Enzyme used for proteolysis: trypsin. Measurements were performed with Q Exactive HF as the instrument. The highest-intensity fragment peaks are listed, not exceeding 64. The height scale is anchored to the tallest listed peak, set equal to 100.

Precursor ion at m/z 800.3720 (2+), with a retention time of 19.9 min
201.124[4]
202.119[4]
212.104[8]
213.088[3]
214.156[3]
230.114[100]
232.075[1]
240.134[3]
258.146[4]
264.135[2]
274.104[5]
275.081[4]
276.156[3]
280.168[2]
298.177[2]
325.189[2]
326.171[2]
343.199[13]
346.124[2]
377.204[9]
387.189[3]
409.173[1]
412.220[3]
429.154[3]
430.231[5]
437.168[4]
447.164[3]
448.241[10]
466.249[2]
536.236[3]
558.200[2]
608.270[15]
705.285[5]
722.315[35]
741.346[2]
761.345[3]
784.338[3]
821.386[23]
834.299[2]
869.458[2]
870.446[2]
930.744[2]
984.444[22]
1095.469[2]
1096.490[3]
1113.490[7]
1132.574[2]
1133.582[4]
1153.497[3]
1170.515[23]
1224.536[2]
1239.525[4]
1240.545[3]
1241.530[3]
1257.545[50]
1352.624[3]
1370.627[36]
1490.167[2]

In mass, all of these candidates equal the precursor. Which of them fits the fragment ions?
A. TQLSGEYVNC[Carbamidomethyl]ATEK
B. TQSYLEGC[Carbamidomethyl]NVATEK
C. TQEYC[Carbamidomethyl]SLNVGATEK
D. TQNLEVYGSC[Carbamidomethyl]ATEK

Candidate A.

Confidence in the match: 0.99
Assignments:
201.124 → int LS
202.119 → a2
212.104 → b2-H2O
213.088 → b2-NH3
230.114 → b2
232.075 → int C[Carbamidomethyl]A
258.146 → y2-H2O
274.104 → int SGE
275.081 → int NC[Carbamidomethyl]
276.156 → y2
325.189 → b3-H2O
326.171 → b3-NH3
343.199 → b3
377.204 → y3
387.189 → int LSGE
412.220 → b4-H2O
430.231 → b4
437.168 → int SGEY
447.164 → int NC[Carbamidomethyl]AT
448.241 → y4
608.270 → y5
705.285 → y6-NH3
722.315 → y6
761.345 → b7-H2O
821.386 → y7
984.444 → y8
1113.490 → y9
1170.515 → y10
1239.525 → y11-H2O
1257.545 → y11
1352.624 → y12-H2O
1370.627 → y12